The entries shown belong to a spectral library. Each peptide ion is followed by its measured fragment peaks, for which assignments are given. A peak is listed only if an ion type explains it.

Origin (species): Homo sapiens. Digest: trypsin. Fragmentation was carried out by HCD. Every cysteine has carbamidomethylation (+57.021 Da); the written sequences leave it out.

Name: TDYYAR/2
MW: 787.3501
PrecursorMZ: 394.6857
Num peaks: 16
136.0769 79 imm Y
158.0934 2 y1-NH3
175.1204 23 y1
189.0886 29 a2
217.0842 30 b2
229.1338 6 y2-NH3
246.1580 11 y2
299.1425 22 internal YY-CO
327.1368 7 internal YY
380.1476 3 b3
392.1950 3 y3-NH3
409.2236 42 y3
555.2641 6 y4-NH3
572.2880 100 y4
669.3059 10 y5-H2O
687.3157 39 y5
Est. probability: 99%